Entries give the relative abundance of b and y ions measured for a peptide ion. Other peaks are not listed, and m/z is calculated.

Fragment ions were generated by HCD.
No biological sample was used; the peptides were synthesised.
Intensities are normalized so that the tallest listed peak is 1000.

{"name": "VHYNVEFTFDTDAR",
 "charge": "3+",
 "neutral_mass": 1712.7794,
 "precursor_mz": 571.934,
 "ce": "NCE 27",
 "mz_array": [175.119, 237.135, 246.156, 361.183, 362.667, 371.680, 400.198, 413.190, 445.214, 462.231, 486.725, 495.738, 514.241, 577.258, 613.309, 724.326, 742.352, 825.374, 889.420, 972.442, 990.468, 1101.485],
 "intensity_array": [50, 200, 520, 70, 80, 80, 90, 50, 50, 430, 140, 100, 250, 1000, 480, 980, 850, 510, 350, 470, 130, 10],
 "ann": ["y1", "b2", "y2", "y3", "y6(2+)", "b6(2+)", "b3", "y7(2+)", "b7(2+)", "y4", "y8(2+)", "b8(2+)", "b4", "y5", "b5", "y6", "b6", "y7", "b7", "y8", "b8", "y9"]}

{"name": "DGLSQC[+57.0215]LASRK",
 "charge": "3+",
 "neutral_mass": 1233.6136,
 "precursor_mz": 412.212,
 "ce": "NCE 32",
 "mz_array": [147.113, 173.056, 231.145, 286.140, 287.687, 303.214, 367.703, 373.172, 390.246, 431.732, 461.283, 475.248, 501.230, 531.790, 544.761, 560.301, 574.367, 661.261, 734.398, 862.456, 949.488],
 "intensity_array": [200, 200, 30, 70, 30, 50, 220, 30, 350, 110, 1000, 870, 10, 100, 30, 80, 550, 10, 940, 70, 70],
 "ann": ["y1", "b2", "y4(2+)", "b3", "y5(2+)", "y2", "y6(2+)", "b4", "y3", "y7(2+)", "y4", "y8(2+)", "b5", "y9(2+)", "b10(2+)", "y10(2+)", "y5", "b6", "y6", "y7", "y8"]}

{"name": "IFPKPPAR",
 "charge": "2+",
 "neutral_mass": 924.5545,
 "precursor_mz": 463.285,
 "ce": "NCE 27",
 "mz_array": [175.119, 220.634, 261.160, 284.682, 333.208, 343.209, 406.742, 440.262, 568.357, 665.409],
 "intensity_array": [20, 40, 150, 30, 1000, 10, 260, 710, 50, 740],
 "ann": ["y1", "y4(2+)", "b2", "y5(2+)", "y6(2+)", "y3", "y7(2+)", "y4", "y5", "y6"]}

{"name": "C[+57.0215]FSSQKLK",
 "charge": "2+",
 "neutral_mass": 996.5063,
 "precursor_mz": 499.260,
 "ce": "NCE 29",
 "mz_array": [147.113, 260.197, 308.106, 388.292, 395.138, 419.245, 603.382, 690.414, 837.483, 851.408],
 "intensity_array": [389, 111, 222, 111, 167, 56, 222, 1000, 222, 111],
 "ann": ["y1", "y2", "b2", "y3", "b3", "y7(2+)", "y5", "y6", "y7", "b7"]}

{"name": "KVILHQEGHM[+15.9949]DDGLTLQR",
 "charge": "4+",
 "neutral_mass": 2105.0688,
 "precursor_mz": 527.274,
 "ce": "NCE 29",
 "mz_array": [175.119, 208.634, 228.171, 259.158, 296.202, 303.178, 315.700, 341.255, 348.198, 360.232, 397.210, 416.262, 424.753, 435.552, 454.339, 459.238, 473.894, 492.902, 517.309, 521.793, 530.596, 532.756, 551.586, 564.279, 589.281, 591.398, 601.285, 626.976, 629.796, 630.393, 652.824, 659.999, 687.415, 694.317, 710.338, 738.849, 758.346, 795.391, 802.442, 826.876, 845.914, 883.418, 917.469, 1064.504],
 "intensity_array": [110, 40, 20, 130, 70, 250, 20, 20, 20, 30, 70, 390, 20, 90, 50, 20, 160, 240, 1000, 130, 60, 60, 60, 30, 130, 50, 20, 250, 70, 100, 30, 330, 250, 70, 60, 470, 60, 150, 110, 50, 40, 40, 110, 20],
 "ann": ["y1", "y3(2+)", "b2", "y4(2+)", "b5(2+)", "y2", "y5(2+)", "b3", "b9(3+)", "b6(2+)", "b10(3+)", "y3", "b7(2+)", "b11(3+)", "b4", "y8(2+)", "b12(3+)", "b13(3+)", "y4", "b9(2+)", "b14(3+)", "y9(2+)", "y14(3+)", "b15(3+)", "y15(3+)", "b5", "y10(2+)", "y16(3+)", "y11(2+)", "y5", "b11(2+)", "y17(3+)", "y6", "y12(2+)", "b12(2+)", "b13(2+)", "y13(2+)", "b14(2+)", "y7", "y14(2+)", "b15(2+)", "y15(2+)", "y8", "y9"]}

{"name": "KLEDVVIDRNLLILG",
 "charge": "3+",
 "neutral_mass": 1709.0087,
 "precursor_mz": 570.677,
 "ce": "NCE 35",
 "mz_array": [189.123, 242.186, 302.207, 371.229, 486.256, 534.806, 585.324, 591.828, 648.370, 684.393, 704.912, 761.454, 797.477],
 "intensity_array": [1000, 60, 40, 50, 80, 20, 90, 240, 720, 40, 920, 290, 20],
 "ann": ["y2", "b2", "y3", "b3", "b4", "b9(2+)", "b5", "b10(2+)", "b11(2+)", "b6", "b12(2+)", "b13(2+)", "b7"]}

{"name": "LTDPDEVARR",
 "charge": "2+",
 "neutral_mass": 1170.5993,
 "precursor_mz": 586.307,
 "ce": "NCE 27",
 "mz_array": [175.119, 215.139, 315.688, 330.166, 421.728, 479.241, 501.326, 529.765, 542.246, 630.368, 997.495],
 "intensity_array": [30, 20, 80, 10, 1000, 50, 10, 30, 20, 30, 20],
 "ann": ["y1", "b2", "y5(2+)", "b3", "y7(2+)", "y8(2+)", "y4", "y9(2+)", "b5", "y5", "b9"]}

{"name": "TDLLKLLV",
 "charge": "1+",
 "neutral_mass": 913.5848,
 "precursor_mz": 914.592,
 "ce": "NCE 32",
 "mz_array": [217.082, 231.170, 330.166, 443.250, 472.349, 571.345, 585.433, 684.429, 698.517, 797.513],
 "intensity_array": [100, 20, 1000, 400, 230, 180, 40, 930, 20, 350],
 "ann": ["b2", "y2", "b3", "b4", "y4", "b5", "y5", "b6", "y6", "b7"]}